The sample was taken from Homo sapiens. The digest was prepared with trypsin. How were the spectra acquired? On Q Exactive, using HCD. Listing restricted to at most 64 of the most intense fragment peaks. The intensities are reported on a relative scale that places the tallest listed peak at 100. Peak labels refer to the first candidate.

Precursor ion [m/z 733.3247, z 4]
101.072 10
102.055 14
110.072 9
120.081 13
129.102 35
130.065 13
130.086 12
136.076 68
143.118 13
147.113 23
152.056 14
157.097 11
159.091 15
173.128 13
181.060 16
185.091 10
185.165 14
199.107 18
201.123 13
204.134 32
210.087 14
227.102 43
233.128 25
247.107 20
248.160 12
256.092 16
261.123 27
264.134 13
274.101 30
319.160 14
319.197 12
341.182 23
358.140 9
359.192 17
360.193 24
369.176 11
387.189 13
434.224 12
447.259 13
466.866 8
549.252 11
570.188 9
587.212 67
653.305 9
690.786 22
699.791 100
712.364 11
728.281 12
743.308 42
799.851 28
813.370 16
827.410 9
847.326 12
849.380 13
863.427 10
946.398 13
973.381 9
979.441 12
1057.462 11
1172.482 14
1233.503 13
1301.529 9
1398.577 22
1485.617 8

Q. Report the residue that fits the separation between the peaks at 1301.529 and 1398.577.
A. The interval measures 97.048 and matches proline (P), residue mass 97.053.

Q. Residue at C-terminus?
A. Residue: lysine (K).

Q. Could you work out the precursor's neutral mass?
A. Computed: 2929.270 Da. Method: (m/z − 1.00728) × 4.

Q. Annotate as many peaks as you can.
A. 147.113 y1 +K, 204.134 y2 +G, 319.160 y3 +D, 447.259 y4 +K, 712.364 y6 +HQ, 827.410 y7 +D, 1057.462 y9 +DD, 1172.482 y10 +D, 1301.529 y11 +E, 1398.577 y12 +P, 699.791 y12++, 466.866 y12+++, 1485.617 y13 +S, 743.308 y13++, 799.851 y14++ +L, 849.380 y15++ +V, 979.441 y17++ +PY, 653.305 y17+++, 274.101 b3 +ESG, 387.189 b4 +L, 973.381 b9, 1233.503 b11 +PY, 129.102 y1-H2O, 130.086 y1-NH3, 690.786 y12-H2O++, 256.092 b3-H2O, 369.176 b4-H2O, 102.055 a1, 359.192 a4, 157.097 internal SP-CO, 173.128 internal LS-CO, 185.091 internal SP, 199.107 internal PE-CO, 201.123 internal LS, 227.102 internal PE, 233.128 internal PY-CO, 261.123 internal PY, 358.140 internal PEM, 360.193 internal PYV, 587.212 internal PEMND, 101.072 Imm-Q, 110.072 Imm-H, 136.076 Imm-Y

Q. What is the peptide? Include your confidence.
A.
* ESGLPEMNDPYVLSPEDDDDHQKDGK (very strong, 99%)

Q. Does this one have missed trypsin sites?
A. 1, C-terminal to K23.

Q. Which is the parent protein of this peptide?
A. Zinc finger protein 384 (ZNF384, Q8TF68), residues 201 to 226.